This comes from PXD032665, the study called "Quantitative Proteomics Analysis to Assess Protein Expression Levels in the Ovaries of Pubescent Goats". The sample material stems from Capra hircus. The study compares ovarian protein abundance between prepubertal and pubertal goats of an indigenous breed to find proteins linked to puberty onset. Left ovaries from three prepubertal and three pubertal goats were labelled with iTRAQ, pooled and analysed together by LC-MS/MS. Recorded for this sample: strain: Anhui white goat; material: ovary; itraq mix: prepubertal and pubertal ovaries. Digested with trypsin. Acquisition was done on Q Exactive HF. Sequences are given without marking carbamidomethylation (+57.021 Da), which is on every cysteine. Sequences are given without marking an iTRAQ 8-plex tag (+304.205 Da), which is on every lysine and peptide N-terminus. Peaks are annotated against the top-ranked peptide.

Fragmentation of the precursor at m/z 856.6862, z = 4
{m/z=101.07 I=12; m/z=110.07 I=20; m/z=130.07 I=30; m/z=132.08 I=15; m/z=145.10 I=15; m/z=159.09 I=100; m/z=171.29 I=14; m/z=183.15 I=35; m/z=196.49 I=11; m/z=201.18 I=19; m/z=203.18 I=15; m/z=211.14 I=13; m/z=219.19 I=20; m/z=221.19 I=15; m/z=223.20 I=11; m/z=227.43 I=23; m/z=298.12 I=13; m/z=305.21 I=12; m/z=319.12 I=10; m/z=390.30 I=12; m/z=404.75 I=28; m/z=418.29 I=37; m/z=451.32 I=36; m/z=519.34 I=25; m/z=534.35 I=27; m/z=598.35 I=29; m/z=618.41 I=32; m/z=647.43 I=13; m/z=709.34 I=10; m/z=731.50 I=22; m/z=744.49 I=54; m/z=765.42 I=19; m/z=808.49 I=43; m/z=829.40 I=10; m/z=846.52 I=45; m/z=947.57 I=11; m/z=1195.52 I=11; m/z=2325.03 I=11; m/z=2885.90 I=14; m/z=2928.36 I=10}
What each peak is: 101.07 [imm Q], 110.07 [imm H], 159.09 [imm W], 183.15 [internal PI-CO], 211.14 [internal PI], 305.21 [whole tag], 390.30 [a1], 404.75 [y4++], 418.29 [b1], 451.32 [y1], 519.34 [b2], 534.35 [y2-CH4SO], 598.35 [y2], 618.41 [b3], 647.43 [y3-CH4SO], 731.50 [b4], 744.49 [y4-CH4SO], 808.49 [y4], 846.52 [b5], 947.57 [b6]
Best hit: LTVIDTPGFGDHINNENCWQPIM[Oxidation]K, 90%
Modifications: oxidation on M23 | Mass error: -1.6 ppm | Backbone bonds with an ion: 9 of 23 | Observed mass: 3422.716 Da